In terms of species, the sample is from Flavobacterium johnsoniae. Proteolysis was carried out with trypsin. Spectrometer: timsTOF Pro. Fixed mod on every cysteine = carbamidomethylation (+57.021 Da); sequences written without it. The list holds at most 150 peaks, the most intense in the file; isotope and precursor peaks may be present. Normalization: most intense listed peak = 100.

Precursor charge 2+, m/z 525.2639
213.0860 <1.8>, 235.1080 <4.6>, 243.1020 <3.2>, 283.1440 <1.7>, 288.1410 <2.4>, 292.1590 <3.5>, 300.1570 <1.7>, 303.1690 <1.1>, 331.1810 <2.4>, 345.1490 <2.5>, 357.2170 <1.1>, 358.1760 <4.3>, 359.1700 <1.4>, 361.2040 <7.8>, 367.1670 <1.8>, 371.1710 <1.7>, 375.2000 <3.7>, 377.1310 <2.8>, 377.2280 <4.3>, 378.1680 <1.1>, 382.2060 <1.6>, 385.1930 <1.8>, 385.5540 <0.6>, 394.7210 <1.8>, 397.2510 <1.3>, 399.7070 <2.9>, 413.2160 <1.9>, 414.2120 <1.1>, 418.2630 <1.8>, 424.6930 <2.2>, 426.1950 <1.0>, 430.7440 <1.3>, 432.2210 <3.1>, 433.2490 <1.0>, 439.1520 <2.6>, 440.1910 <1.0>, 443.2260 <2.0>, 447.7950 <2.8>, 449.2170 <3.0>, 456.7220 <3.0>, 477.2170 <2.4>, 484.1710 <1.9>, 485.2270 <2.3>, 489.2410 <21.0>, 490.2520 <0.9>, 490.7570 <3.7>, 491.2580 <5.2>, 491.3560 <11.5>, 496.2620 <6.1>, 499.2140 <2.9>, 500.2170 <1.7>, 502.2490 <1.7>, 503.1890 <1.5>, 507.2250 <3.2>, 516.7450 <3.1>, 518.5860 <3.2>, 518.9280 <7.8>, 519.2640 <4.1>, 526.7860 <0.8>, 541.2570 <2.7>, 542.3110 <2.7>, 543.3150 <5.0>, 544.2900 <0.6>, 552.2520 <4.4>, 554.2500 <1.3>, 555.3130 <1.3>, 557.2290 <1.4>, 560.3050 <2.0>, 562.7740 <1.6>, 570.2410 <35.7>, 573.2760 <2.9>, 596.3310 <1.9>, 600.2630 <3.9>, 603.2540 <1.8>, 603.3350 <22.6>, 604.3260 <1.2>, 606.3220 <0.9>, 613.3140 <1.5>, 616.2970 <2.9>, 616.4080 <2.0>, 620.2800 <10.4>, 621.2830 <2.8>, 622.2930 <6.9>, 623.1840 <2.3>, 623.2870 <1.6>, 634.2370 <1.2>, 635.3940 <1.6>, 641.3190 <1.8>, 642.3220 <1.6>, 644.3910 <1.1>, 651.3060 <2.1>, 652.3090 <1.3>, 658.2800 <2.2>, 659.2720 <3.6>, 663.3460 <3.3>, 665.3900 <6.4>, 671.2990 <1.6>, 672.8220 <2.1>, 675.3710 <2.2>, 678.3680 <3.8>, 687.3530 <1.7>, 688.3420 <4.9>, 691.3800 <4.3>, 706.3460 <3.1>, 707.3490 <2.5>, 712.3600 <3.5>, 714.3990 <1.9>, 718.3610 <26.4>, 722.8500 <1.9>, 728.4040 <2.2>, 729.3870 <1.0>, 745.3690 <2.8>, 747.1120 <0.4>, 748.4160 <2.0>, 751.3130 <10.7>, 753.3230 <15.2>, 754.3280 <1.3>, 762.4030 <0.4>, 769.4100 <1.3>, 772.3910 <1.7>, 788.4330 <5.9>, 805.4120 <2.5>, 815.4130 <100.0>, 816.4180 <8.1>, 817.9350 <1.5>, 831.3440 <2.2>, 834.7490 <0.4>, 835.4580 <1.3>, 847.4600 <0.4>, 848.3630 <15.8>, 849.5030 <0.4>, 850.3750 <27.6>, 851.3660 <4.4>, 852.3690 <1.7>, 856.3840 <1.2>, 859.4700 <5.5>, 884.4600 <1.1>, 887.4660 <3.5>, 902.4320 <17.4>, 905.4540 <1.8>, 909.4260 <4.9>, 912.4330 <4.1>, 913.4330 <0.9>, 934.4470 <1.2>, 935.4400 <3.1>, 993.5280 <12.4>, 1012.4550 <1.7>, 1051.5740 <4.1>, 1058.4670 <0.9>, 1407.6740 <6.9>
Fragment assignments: 361.20 y3+; 490.25 y4+; 603.34 y5+; 718.36 y6+; 815.41 y7+; 902.43 y8+; 235.11 b2+; 671.30 b6-H2O+; 516.75 parent-NH3++; 570.24 int. PDIED; 816.42 y7+ 13C
Leading candidate: FSPDIEDVK
Probability correct: 0.99
Molecular formula: C47H72N10O17; Explained intensity: 34%; Cleavages seen: 6 of 8; Precursor neutral mass: 1048.513 Da; Stretches of unproven order: D7-K9
Looks chimeric with: QVFGKYPMMNAER/3 at m/z 524.26, with 375.20 b3+; 432.22 b4+; 489.24 y4+; 620.28 y5+